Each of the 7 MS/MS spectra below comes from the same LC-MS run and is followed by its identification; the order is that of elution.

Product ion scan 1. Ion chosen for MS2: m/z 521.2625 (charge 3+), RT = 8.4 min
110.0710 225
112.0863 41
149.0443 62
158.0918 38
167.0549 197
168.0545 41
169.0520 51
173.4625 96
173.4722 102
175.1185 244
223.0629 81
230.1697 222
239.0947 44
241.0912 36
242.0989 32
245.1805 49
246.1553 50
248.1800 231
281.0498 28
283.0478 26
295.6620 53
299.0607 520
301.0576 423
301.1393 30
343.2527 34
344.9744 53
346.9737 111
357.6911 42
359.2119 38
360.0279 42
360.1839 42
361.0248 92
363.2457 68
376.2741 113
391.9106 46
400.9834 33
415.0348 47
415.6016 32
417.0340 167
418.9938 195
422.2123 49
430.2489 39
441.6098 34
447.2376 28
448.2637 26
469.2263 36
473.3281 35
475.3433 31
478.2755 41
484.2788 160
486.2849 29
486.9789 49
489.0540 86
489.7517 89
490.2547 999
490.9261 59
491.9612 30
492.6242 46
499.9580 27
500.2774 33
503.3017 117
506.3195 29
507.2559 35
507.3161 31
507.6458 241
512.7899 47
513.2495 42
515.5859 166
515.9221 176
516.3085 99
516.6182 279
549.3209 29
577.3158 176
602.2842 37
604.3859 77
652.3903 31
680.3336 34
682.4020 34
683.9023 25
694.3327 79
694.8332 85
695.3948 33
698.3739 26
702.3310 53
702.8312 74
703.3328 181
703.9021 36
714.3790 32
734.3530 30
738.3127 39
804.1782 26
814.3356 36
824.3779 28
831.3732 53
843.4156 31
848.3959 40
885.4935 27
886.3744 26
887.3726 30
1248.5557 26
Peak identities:
175.12 y1
295.66 y4++
360.18 y5++
848.40 y6
602.28 y9++
359.21 b1
430.25 b2
577.32 b3
714.38 b4
357.69 b4++
843.42 b5
422.21 b5++
694.33 b9++
158.09 y1-NH3
702.33 y5-NH3
831.37 y6-NH3
549.32 a3
515.59 prec-NH3+++
110.07 imm H
112.09 imm R-NH3
230.17 tag ion
515.92 prec-NH3+++ M+1
694.83 b9++ M+1
Plausible peptides:
- [+229.1629]-EAFHEEC[+57.0215]VRR (firm)
Elemental formula: C63[13C]4H105N20[15N]O20S
Mass error: -0.9 ppm
Bonds covered: 7 of 9
Taxon: Chaetomium thermophilum

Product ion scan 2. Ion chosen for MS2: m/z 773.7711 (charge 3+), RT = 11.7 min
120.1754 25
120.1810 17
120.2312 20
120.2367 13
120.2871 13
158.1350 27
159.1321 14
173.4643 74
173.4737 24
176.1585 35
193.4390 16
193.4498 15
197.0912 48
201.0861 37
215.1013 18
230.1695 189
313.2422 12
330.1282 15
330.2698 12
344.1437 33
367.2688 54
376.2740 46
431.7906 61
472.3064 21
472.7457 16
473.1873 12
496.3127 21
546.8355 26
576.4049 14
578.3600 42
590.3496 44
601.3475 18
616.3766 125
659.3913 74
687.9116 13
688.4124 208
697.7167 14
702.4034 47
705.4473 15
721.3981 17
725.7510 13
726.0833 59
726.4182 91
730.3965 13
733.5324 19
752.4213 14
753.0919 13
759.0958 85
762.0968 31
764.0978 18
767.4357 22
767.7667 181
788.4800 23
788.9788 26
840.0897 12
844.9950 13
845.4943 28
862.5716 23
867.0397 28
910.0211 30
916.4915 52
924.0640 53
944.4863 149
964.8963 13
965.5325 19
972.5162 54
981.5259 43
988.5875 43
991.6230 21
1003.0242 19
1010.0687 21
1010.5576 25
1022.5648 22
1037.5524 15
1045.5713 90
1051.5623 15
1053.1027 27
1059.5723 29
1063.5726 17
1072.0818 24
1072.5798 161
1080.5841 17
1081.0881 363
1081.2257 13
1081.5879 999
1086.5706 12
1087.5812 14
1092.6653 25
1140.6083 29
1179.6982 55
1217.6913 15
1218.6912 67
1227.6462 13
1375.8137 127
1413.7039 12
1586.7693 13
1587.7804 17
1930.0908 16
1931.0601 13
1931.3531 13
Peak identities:
376.27 y1
733.53 y2
367.27 y2++
862.57 y3
431.79 y3++
991.62 y4
496.31 y4++
1092.67 y5
546.84 y5++
1179.70 y6
590.35 y6++
1375.81 y8
688.41 y8++
867.04 y9++
924.06 y10++
988.59 y11++
659.39 y11+++
1053.10 y12++
702.40 y12+++
726.08 y13+++
215.10 b2
344.14 b3
473.19 b4
944.49 b6
472.75 b6++
1140.61 b8
1227.65 b9
1586.77 b12
972.52 b13++
197.09 b2-H2O
916.49 a6
767.77 prec-H2O+++
330.13 internal AEE
601.35 internal ENK[+229.1629]
730.40 internal EENK[+229.1629]
230.17 tag ion
726.42 y13+++ M+1
1587.78 b12 M+1
Plausible peptides:
- [+42.0106]-TAEENK[+229.1629]PVSTEEK[+229.1629]K[+229.1629] (firm)
Elemental formula: C92[13C]12H174N21[15N]3O34
Mass error: -1.0 ppm
Bonds covered: 12 of 13
Taxon: Chaetomium thermophilum

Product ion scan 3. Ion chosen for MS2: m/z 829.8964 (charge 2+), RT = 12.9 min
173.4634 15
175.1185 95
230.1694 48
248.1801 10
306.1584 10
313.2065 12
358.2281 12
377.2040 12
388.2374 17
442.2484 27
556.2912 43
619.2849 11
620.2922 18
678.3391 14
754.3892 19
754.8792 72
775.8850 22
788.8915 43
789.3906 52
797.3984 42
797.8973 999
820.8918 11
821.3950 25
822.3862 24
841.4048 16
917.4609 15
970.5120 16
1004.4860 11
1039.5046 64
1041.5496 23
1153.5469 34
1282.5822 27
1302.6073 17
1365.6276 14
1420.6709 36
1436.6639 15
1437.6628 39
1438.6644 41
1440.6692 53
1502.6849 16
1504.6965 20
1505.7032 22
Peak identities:
175.12 y1
678.34 y6
841.40 y7
1039.50 y9
1153.55 y10
1282.58 y11
377.20 b1
620.29 b3
442.25 b2-CH4SO
556.29 b3-CH4SO
754.39 b5-CH4SO
917.46 b6-CH4SO
1004.49 b7-CH4SO
1420.67 b11-CH4SO
797.90 prec-CH4SO++
820.89 prec-H2O++
230.17 tag ion
Plausible peptides:
- [+229.1629]-M[+15.9949]ENPTYSSTLDR (good)
Elemental formula: C66[13C]4H112N17[15N]O26S
Mass error: -2.3 ppm
Bonds covered: 6 of 11
Taxon: Chaetomium thermophilum

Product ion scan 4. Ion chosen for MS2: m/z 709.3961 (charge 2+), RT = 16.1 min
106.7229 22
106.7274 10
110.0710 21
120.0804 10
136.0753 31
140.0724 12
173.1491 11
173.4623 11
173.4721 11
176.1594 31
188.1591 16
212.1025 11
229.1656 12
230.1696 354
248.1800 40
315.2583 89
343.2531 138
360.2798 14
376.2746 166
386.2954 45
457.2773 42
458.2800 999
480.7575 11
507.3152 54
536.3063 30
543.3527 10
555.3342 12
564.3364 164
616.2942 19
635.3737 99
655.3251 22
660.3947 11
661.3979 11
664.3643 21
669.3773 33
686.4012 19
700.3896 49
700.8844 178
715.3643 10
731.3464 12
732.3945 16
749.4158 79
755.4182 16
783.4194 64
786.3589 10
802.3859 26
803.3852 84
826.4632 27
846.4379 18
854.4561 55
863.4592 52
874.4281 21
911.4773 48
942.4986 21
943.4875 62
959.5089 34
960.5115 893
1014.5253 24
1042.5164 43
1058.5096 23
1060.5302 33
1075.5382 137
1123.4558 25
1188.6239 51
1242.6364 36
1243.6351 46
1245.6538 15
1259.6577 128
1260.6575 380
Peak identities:
376.27 y1
507.32 y2
564.34 y3
635.37 y4
749.42 y5
863.46 y6
960.51 y7
480.76 y7++
1075.54 y8
343.25 b1
458.28 b2
555.33 b3
669.38 b4
783.42 b5
854.46 b6
911.48 b7
1042.52 b8
732.39 y5-NH3
846.44 y6-NH3
943.49 y7-NH3
1058.51 y8-NH3
315.26 a1
755.42 a5
826.46 a6
1014.53 a8
700.39 prec-H2O++
700.88 prec-NH3++
212.10 internal PN
230.17 tag ion
Plausible peptides:
- [+229.1629]-LDPNNAGMK[+229.1629] (firm)
Elemental formula: C55[13C]8H106N14[15N]2O18S
Mass error: -1.7 ppm
Bonds covered: 8 of 8
Taxon: Chaetomium thermophilum

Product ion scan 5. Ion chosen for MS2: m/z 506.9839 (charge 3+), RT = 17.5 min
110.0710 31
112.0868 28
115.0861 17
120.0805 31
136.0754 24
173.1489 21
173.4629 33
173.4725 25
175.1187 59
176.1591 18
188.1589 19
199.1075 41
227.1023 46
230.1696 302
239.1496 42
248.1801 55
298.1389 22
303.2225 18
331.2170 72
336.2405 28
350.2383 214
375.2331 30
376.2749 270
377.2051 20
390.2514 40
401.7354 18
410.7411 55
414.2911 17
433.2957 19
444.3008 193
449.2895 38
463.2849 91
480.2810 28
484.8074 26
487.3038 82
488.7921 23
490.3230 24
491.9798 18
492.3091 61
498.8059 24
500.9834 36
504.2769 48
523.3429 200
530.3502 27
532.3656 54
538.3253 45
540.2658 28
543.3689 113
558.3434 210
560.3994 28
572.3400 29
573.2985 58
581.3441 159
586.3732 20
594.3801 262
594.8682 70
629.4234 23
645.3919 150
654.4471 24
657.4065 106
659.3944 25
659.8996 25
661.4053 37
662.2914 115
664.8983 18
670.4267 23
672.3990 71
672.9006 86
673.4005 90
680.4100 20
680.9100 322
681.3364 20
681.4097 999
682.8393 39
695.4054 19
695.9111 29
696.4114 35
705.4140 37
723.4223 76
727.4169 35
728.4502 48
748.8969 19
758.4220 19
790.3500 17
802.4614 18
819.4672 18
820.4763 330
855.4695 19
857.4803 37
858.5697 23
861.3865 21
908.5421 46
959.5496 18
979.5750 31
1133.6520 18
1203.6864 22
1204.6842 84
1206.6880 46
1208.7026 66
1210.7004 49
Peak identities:
376.27 y1
523.34 y2
594.38 y3
723.42 y4
820.48 y5
410.74 y5++
488.79 y6++
538.33 y7++
594.87 y8++
331.22 b1
444.30 b2
543.37 b3
350.24 b4++
463.28 b6++
498.81 b7++
572.34 b8++
705.41 y4-H2O
802.46 y5-H2O
401.74 y5-H2O++
959.55 y6-NH3
480.28 y6-NH3++
390.25 b5-NH3++
908.54 b6-NH3
979.58 b7-NH3
303.22 a1
500.98 prec-H2O+++
298.14 internal PEA
112.09 imm R-NH3
120.08 imm F
230.17 tag ion
Plausible peptides:
- [+229.1629]-TIVRPEAFK[+229.1629] (firm)
Elemental formula: C65[13C]8H121N15[15N]2O17
Mass error: -2.4 ppm
Bonds covered: 8 of 8
Taxon: Chaetomium thermophilum

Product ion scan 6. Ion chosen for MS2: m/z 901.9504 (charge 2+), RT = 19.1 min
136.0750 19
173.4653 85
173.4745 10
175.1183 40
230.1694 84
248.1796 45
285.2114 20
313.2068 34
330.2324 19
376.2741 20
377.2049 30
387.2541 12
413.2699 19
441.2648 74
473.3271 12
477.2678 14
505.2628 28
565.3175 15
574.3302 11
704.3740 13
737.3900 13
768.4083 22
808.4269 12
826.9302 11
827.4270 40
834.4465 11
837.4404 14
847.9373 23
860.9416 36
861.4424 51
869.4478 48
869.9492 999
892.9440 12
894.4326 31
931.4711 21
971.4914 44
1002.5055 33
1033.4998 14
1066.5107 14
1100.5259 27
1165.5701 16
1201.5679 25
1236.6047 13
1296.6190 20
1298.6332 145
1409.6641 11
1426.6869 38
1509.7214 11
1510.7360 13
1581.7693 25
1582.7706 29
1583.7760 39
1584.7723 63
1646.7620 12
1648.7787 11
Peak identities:
175.12 y1
574.33 y5
737.39 y6
808.43 y7
971.49 y8
1100.53 y9
1201.57 y10
1298.63 y11
1426.69 y12
377.20 b1
505.26 b2
1066.51 b7
1409.66 y12-NH3
441.26 b2-CH4SO
768.41 b5-CH4SO
931.47 b6-CH4SO
1002.51 b7-CH4SO
1165.57 b8-CH4SO
1236.60 b9-CH4SO
477.27 a2
869.95 prec-CH4SO++
892.94 prec-H2O++
136.08 imm Y
230.17 tag ion
Plausible peptides:
- [+229.1629]-M[+15.9949]QPTEYAYATLNR (firm)
Elemental formula: C76[13C]4H124N19[15N]O25S
Mass error: -0.5 ppm
Bonds covered: 9 of 12
Taxon: Chaetomium thermophilum

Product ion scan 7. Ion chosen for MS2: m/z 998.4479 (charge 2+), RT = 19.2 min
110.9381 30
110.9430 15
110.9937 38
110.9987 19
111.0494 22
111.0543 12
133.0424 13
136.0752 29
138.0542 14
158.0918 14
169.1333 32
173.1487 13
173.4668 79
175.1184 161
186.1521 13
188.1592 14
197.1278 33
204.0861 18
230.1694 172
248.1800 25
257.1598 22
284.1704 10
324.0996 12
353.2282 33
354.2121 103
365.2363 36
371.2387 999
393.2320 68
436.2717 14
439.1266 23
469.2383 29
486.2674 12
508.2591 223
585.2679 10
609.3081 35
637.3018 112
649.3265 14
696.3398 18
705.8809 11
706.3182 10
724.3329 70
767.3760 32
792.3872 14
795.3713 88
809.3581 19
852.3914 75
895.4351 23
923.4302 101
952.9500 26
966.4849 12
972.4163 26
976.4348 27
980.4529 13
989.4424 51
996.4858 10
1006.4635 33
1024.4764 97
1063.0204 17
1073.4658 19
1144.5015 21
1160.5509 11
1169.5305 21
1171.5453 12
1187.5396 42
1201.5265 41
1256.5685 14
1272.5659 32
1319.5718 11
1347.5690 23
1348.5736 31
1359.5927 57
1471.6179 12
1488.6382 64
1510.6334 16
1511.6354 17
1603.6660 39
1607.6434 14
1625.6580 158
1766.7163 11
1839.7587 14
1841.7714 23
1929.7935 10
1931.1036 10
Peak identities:
175.12 y1
371.24 y3
486.27 y4
649.33 y5
809.36 y6
972.42 y7
1073.47 y8
1144.50 y9
1201.53 y10
1272.57 y11
1359.59 y12
1488.64 y13
1603.67 y14
393.23 b1
508.26 b2
637.30 b3
724.33 b4
795.37 b5
852.39 b6
923.43 b7
1024.48 b8
1187.54 b9
1347.57 b10
1510.63 b11
1625.66 b12
158.09 y1-NH3
257.16 y2-NH3
353.23 y3-H2O
354.21 y3-NH3
469.24 y4-NH3
1471.62 y13-NH3
706.32 b4-H2O
1006.46 b8-H2O
1169.53 b9-H2O
1607.64 b12-H2O
365.24 a1
609.31 a3
696.34 a4
767.38 a5
895.44 a7
996.49 a8
1319.57 a10
989.44 prec-H2O++
169.13 internal PV-CO
197.13 internal PV
324.10 internal YC[+57.0215]
439.13 internal C[+57.0215]YD
133.04 imm C(cam)
136.08 imm Y
230.17 tag ion
1348.57 b10 M+1
1511.64 b11 M+1
Plausible peptides:
- [+229.1629]-YDESAGATYC[+57.0215]YDPVR (firm)
Elemental formula: C84[13C]4H127N20[15N]O30S
Mass error: -3.5 ppm
Bonds covered: 13 of 14
Taxon: Chaetomium thermophilum

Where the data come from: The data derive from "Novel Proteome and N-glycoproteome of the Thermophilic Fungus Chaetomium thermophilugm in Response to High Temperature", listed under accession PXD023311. This one is from Thermochaetoides thermophila. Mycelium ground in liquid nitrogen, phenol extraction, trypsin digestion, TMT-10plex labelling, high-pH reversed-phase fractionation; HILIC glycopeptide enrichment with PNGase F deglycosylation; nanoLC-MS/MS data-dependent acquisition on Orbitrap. Sample conditions: strain: CGMCC 3.17990; material: mycelium; medium: CCM medium; time: 3 days growth; temperature: 30, 50 and 55 °C mixed in one TMT set; fraction: 5. Proteins were proteolysed with trypsin. Instrument used: Q Exactive Plus. Fragmentation used: HCD.